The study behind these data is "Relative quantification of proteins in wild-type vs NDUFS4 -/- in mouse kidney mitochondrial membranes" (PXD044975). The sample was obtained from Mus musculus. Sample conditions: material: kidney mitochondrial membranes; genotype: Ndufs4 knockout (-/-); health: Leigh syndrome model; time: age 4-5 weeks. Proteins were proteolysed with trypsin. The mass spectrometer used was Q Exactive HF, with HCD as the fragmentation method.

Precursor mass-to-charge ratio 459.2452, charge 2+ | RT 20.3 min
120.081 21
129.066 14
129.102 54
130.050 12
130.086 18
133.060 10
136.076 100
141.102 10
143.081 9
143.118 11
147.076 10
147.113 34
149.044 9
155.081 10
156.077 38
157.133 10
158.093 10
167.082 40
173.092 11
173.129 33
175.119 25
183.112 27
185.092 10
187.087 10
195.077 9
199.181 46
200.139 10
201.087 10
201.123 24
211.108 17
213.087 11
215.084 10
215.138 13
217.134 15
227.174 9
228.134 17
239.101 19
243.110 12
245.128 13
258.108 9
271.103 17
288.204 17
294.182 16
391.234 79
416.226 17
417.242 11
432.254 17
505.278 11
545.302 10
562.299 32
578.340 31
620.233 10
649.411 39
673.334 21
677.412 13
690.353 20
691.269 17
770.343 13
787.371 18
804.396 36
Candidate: INQGNPFK [very strong]
Error: -0.9 ppm; Bond coverage: 7 of 7; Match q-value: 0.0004; Precursor neutral mass: 916.476 Da; Cleavage: one end was not made by the enzyme; Order not shown by the fragments: none
Annotated peaks:
120.081 21 immonium F
129.066 14 ?
129.102 54 y1-H2O
130.050 12 ?
130.086 18 y1-NH3
133.060 10 ?
136.076 100 ?
141.102 10 ?
143.081 9 ?
143.118 11 ?
147.076 10 ?
147.113 34 y1
149.044 9 ?
155.081 10 ?
156.077 38 ?
157.133 10 ?
158.093 10 ?
167.082 40 ?
173.092 11 ?
173.129 33 ?
175.119 25 ?
183.112 27 ?
185.092 10 ?
187.087 10 ?
195.077 9 ?
199.181 46 ?
200.139 10 a2
201.087 10 ?
201.123 24 ?
211.108 17 b2-NH3
213.087 11 ?
215.084 10 ?
215.138 13 ?
217.134 15 ?
227.174 9 ?
228.134 17 b2
239.101 19 ?
243.110 12 ?
245.128 13 ?
258.108 9 ?
271.103 17 ?
288.204 17 ?
294.182 16 y2
391.234 79 y3
416.226 17 ?
417.242 11 ?
432.254 17 ?
505.278 11 y4
545.302 10 ?
562.299 32 y5
578.340 31 ?
620.233 10 ?
649.411 39 ?
673.334 21 y6-NH3
677.412 13 ?
690.353 20 y6
691.269 17 ?
770.343 13 ?
787.371 18 y7-NH3
804.396 36 y7